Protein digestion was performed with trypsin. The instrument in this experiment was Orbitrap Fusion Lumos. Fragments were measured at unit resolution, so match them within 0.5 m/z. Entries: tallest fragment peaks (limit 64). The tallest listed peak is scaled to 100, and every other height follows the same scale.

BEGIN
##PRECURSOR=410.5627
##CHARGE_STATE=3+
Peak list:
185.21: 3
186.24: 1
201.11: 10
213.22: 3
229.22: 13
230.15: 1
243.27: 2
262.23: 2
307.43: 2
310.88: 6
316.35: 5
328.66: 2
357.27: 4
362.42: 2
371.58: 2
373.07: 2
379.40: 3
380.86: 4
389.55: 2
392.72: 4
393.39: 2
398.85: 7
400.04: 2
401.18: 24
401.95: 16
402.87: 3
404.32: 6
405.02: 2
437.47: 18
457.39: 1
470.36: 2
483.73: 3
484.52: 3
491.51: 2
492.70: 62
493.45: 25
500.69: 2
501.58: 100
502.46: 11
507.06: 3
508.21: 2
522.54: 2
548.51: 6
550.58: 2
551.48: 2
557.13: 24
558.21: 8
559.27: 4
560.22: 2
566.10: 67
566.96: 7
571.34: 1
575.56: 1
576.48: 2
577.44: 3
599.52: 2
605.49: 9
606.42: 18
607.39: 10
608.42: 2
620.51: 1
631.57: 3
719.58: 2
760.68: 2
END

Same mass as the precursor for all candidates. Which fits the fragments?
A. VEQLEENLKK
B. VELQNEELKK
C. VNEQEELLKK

Choice A (VEQLEENLKK). Matched ions (b and y): 12 for A, 6 for B and 2 for C.

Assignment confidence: near certain
Marked peaks: a2 = 201.11 | b2 = 229.22 | y5++ = 316.35 | b3 = 357.27 | y6++ = 380.86 | y7++ = 437.47 | b4 = 470.36 | y8-H2O++ or y8-NH3++ = 492.70 | y8++ = 501.58 | y9-H2O++ = 557.13 | y9++ = 566.10 | b5 = 599.52 | y5 = 631.57